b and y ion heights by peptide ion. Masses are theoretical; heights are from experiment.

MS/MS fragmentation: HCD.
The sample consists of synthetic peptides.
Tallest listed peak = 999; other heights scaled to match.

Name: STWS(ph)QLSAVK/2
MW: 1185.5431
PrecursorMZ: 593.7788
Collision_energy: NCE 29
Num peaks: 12
147.113 999 y1
189.087 460 b2
246.181 280 y2
317.218 250 y3
404.250 639 y4
499.739 749 y8^2
517.334 340 y5
550.263 130 y9^2
645.393 280 y6
812.391 699 y7
998.471 220 y8
1040.445 70 b9

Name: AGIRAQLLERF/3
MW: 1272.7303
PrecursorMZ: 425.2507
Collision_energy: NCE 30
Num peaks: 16
129.066 70 b2
166.086 40 y1
282.661 20 y4^2
299.177 40 b6^2
322.187 90 y2
398.251 40 b4
451.230 340 y3
469.288 50 b5
516.801 120 y8^2
564.314 400 y4
573.343 330 y9^2
597.347 260 b6
601.854 999 y10^2
677.398 140 y5
710.431 90 b7
876.494 30 y7

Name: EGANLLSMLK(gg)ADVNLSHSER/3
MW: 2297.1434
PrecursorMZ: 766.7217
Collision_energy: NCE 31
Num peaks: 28
175.119 80 y1
187.071 80 b2
258.108 40 b3
304.162 30 y2
308.146 20 y5^2
372.151 80 b4
391.194 90 y3
421.709 30 y7^2
471.244 60 y8^2
485.235 110 b5
528.253 110 y4
528.757 20 y9^2
564.276 80 y10^2
598.320 70 b6
615.284 230 y5
685.352 260 b7
728.369 120 y6
741.887 290 y12^2
807.407 250 y13^2
842.411 360 y7
850.923 999 y14^2
907.465 709 y15^2
941.480 150 y8
964.007 220 y16^2
1021.028 110 y17^2
1056.507 190 y9
1127.544 320 y10
1369.682 80 y11

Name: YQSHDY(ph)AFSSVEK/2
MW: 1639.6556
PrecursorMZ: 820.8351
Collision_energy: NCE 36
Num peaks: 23
147.113 969 y1
276.155 899 y2
292.129 539 b2
375.224 300 y3
379.161 90 b3
462.256 480 y4
473.161 70 b7^2
516.220 90 b4
549.288 450 y5
631.247 350 b5
631.758 619 y10^2
675.274 779 y11^2
696.356 230 y6
767.393 260 y7
874.277 460 b6
945.314 999 b7
1010.423 330 y8
1092.382 529 b8
1125.450 579 y9
1179.414 150 b9
1262.509 80 y10
1266.446 90 b10
1349.541 280 y11

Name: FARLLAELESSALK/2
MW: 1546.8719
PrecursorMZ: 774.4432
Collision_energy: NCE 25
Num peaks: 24
147.113 739 y1
260.197 559 y2
331.234 220 y3
375.214 130 b3
418.266 100 y4
505.298 490 y5
522.298 310 b9^2
565.814 150 b10^2
609.330 80 b11^2
634.341 100 y6
665.390 120 y12^2
701.390 190 b13^2
747.425 300 y7
801.462 370 b7
876.467 130 y8
914.546 250 b8
947.504 160 y9
1043.588 400 b9
1060.589 110 y10
1130.620 150 b10
1173.672 80 y11
1217.652 170 b11
1288.690 959 b12
1401.774 999 b13

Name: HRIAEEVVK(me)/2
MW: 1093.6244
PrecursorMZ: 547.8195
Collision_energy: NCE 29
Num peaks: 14
161.128 849 y1
260.197 440 y2
294.167 210 b2
359.265 340 y3
368.690 360 b6^2
418.225 410 b7^2
467.759 80 b8^2
479.290 70 y8^2
488.308 270 y4
607.331 320 b5
736.374 629 b6
801.472 410 y7
835.442 599 b7
934.510 999 b8

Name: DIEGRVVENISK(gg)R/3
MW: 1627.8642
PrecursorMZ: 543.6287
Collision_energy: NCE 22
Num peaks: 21
175.119 10 y1
229.118 190 b2
309.190 20 y4^2
358.161 30 b3
366.212 30 y5^2
385.214 20 b7^2
417.257 20 y2
430.733 20 y6^2
449.735 30 b8^2
504.289 310 y3
506.757 100 b9^2
563.299 50 b10^2
617.373 40 y4
636.363 200 y10^2
670.352 60 b6
700.884 999 y11^2
731.416 60 y5
769.420 50 b7
860.458 50 y6
898.463 50 b8
1012.506 110 b9

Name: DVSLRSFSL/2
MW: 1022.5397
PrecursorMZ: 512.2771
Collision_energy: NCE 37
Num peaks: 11
132.102 152 y1
215.103 114 b2
219.134 114 y2
302.135 25 b3
571.320 38 b5
609.336 101 y5
658.352 51 b6
722.420 89 y6
805.420 51 b7
809.452 999 y7
892.452 38 b8

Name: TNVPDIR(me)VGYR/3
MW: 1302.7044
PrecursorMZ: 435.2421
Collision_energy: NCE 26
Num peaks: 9
175.119 10 y1
216.098 320 b2
315.166 40 b3
389.240 629 y6^2
446.754 90 y7^2
494.272 10 y4
495.280 999 y8^2
544.814 440 y9^2
601.836 150 y10^2

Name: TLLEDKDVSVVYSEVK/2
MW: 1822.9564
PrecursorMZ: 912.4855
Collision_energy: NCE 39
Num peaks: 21
147.113 370 y1
215.139 999 b2
246.181 360 y2
328.223 110 b3
375.224 60 y3
457.266 40 b4
462.256 250 y4
572.293 30 b5
625.319 230 y5
724.388 140 y6
725.377 60 b13^2
815.415 110 b7
823.456 50 y7
910.488 110 y8
914.483 50 b8
1001.515 70 b9
1009.556 40 y9
1100.583 60 b10
1124.583 60 y10
1367.705 20 y12
1496.748 20 y13